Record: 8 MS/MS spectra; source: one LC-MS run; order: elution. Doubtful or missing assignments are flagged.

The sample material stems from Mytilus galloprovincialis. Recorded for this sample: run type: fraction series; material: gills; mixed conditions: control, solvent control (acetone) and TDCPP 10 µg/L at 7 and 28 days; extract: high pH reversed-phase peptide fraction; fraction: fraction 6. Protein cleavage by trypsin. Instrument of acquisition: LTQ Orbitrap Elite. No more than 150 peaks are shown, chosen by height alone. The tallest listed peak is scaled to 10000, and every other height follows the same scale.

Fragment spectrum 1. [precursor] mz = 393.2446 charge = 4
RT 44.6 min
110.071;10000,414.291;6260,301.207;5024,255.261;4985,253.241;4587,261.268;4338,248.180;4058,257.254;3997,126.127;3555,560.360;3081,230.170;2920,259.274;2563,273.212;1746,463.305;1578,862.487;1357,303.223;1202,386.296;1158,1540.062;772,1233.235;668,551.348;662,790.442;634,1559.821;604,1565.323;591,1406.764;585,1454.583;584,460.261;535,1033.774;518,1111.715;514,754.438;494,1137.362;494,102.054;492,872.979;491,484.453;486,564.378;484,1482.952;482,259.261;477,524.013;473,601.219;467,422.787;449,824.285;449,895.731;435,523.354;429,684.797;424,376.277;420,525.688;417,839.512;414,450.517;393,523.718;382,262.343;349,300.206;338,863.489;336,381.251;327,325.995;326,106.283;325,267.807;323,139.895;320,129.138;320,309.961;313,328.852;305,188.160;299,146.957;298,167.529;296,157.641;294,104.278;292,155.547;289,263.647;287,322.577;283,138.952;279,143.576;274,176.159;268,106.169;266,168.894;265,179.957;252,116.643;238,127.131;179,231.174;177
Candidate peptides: no peptide assigned

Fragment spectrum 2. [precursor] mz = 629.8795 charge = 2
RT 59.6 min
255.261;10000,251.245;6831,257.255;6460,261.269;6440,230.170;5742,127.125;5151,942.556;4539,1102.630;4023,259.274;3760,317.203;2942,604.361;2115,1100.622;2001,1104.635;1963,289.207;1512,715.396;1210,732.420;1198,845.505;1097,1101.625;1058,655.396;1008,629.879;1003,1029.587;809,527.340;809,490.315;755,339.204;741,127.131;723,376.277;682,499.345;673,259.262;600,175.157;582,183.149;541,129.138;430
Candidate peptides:
* (+229.16)-SPLQNNK(+229.16) | 0.95
Calculated monoisotopic mass: 1257.7447 Da | Error: -0.2 ppm | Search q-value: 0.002
Explained peaks:
- reporter ion, 127.125
- reporter ion, 127.131
- reporter ion, 129.138
- intact tag, 230.170
- a1, 289.207
- b1, 317.203
- int. PLQ, 339.204
- y1, 376.277
- y2, 490.315
- a3, 499.345
- b3, 527.340
- y3, 604.361
- parent(2+), 629.879
- b4, 655.396
- y4-NH3, 715.396
- y4, 732.420
- y5, 845.505
- y6, 942.556

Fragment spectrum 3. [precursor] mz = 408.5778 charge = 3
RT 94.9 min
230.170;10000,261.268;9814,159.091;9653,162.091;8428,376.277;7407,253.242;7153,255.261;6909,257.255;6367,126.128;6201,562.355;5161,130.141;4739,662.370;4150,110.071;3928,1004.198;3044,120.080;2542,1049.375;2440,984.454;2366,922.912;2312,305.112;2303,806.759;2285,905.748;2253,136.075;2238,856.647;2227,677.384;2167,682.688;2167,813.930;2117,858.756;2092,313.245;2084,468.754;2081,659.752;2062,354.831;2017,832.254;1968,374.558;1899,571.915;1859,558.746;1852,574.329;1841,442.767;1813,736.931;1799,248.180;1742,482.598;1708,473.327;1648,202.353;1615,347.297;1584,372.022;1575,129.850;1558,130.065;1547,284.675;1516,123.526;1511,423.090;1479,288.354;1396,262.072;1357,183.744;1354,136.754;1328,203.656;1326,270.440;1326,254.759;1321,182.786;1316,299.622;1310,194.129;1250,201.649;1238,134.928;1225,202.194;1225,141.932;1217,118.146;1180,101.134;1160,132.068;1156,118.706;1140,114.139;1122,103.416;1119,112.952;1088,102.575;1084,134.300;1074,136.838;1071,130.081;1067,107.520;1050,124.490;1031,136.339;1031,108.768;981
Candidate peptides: none found

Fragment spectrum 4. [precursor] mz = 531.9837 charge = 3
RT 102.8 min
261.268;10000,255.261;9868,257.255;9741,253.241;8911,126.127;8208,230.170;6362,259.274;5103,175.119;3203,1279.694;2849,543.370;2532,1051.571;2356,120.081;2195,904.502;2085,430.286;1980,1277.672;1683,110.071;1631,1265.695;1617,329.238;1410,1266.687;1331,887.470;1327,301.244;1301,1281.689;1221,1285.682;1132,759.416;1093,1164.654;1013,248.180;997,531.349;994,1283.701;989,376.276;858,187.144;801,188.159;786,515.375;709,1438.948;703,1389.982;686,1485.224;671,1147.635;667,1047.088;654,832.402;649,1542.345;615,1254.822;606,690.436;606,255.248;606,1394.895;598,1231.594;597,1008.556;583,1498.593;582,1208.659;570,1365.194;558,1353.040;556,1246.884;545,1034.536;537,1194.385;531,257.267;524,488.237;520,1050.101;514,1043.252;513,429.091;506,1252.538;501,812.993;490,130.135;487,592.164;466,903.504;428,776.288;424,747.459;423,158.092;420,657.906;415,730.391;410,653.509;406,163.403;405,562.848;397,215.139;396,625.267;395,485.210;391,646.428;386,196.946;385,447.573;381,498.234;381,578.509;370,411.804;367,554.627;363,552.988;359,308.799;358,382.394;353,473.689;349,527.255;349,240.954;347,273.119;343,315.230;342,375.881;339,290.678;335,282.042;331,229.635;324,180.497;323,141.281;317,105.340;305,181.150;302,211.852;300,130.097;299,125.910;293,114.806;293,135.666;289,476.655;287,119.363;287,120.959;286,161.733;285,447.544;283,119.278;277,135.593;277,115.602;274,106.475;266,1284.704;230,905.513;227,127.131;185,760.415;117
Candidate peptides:
* (+229.16)-VTLFGAEK(+229.16)DR | 0.90
Calculated monoisotopic mass: 1592.9292 Da | Error: +0.1 ppm | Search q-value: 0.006
Explained peaks:
- immonium F, 120.081
- reporter ion, 126.127
- reporter ion, 127.131
- reporter ion, 130.135
- y1-NH3, 158.092
- y1, 175.119
- intact tag, 230.170
- y2-NH3, 273.119
- a1, 301.244
- b1, 329.238
- b2, 430.286
- a3, 515.375
- b3, 543.370
- b4, 690.436
- b5, 747.459
- y4-NH3, 759.416
- y4-NH3 isotope, 760.415
- y6-NH3, 887.470
- y6, 904.502
- y6 isotope, 905.513
- y7-NH3, 1034.536
- y7, 1051.571
- y8-NH3, 1147.635
- y8, 1164.654
- y9, 1265.695

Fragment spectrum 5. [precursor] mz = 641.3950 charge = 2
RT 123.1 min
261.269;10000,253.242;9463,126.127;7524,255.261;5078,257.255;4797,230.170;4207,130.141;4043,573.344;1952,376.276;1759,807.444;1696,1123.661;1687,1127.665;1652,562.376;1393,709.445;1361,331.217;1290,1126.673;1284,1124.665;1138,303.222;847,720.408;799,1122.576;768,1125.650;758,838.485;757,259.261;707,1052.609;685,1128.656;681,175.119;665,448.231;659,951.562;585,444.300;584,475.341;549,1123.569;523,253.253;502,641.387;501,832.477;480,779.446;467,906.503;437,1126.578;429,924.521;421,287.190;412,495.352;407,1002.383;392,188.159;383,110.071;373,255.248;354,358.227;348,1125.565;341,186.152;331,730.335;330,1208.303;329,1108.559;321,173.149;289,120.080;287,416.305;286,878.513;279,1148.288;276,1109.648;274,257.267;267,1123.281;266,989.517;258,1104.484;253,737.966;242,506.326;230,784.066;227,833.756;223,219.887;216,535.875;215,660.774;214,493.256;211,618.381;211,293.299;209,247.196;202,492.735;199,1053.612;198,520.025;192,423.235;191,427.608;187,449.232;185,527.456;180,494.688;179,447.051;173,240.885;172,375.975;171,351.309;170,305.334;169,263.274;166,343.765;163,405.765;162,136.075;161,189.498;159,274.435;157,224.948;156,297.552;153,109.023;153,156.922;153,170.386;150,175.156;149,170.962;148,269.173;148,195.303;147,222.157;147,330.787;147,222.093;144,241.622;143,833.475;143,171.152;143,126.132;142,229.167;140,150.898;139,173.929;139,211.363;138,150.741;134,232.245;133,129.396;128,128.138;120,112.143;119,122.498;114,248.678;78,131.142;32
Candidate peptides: no reliable match

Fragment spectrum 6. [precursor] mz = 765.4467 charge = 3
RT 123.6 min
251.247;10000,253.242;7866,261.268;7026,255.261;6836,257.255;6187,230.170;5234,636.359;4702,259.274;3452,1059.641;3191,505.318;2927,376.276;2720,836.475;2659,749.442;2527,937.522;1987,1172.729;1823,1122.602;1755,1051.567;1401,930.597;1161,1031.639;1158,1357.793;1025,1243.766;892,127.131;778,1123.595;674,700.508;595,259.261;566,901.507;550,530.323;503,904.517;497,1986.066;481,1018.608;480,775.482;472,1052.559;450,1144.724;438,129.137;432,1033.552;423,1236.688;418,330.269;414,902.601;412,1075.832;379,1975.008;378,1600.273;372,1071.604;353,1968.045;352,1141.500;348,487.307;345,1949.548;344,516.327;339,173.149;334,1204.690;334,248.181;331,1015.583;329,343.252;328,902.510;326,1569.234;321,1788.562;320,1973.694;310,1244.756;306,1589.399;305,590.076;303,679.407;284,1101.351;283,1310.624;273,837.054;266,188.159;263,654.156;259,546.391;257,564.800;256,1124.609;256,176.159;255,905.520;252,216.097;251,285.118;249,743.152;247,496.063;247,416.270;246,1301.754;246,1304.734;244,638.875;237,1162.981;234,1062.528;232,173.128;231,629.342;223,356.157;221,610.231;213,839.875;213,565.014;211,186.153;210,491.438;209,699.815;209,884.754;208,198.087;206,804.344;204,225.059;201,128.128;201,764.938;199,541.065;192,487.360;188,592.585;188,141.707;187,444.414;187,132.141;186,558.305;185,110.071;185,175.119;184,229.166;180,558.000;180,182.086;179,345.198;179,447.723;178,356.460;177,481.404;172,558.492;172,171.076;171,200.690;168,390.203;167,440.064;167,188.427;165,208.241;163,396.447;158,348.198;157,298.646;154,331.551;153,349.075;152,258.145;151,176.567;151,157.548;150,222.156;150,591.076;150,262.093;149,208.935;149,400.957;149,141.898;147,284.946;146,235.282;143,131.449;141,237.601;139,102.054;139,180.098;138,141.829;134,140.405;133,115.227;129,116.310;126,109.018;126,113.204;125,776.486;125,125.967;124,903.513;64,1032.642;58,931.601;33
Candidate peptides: unidentified

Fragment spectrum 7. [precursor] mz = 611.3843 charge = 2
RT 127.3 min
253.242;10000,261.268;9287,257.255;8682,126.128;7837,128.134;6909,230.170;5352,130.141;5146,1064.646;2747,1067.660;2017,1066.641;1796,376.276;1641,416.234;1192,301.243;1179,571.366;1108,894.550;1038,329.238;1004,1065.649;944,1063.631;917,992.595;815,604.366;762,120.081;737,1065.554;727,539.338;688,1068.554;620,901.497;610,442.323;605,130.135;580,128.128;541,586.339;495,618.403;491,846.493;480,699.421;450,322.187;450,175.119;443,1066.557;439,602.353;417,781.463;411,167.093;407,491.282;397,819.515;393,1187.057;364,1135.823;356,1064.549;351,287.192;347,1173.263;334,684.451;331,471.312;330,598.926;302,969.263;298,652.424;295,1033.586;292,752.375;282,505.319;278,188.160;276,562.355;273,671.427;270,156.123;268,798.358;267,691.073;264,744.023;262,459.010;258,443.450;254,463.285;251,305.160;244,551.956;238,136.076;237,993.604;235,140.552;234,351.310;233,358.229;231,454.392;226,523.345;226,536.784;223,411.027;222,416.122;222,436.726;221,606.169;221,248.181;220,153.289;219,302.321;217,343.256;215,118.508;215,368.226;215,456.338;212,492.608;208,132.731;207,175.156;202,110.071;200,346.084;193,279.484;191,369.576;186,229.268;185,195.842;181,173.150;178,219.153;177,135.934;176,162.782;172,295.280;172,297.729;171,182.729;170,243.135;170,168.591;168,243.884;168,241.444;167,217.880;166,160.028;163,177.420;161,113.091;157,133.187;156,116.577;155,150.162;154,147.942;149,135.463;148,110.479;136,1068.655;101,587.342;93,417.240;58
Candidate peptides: none found

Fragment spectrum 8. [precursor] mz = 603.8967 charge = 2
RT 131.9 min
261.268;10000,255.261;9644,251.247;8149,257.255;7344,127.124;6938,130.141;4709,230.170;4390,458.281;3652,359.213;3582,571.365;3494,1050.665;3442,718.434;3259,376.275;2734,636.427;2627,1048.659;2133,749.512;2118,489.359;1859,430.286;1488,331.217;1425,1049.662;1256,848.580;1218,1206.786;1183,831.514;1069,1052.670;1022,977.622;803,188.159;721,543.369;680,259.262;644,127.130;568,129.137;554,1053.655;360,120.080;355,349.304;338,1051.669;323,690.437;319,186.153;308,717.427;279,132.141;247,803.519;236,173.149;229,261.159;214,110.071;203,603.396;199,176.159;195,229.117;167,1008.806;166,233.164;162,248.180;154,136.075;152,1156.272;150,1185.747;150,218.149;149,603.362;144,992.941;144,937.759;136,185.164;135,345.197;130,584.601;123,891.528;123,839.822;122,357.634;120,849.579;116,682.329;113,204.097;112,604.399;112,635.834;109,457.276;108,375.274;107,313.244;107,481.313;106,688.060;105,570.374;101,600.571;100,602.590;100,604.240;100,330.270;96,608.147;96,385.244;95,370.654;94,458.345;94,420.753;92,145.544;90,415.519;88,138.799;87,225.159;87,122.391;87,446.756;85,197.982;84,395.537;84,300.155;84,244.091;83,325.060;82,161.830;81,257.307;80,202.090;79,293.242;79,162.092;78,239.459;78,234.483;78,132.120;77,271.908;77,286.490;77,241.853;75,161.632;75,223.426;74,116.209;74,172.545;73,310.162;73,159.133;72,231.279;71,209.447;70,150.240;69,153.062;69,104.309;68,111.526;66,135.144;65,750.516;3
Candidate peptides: unknown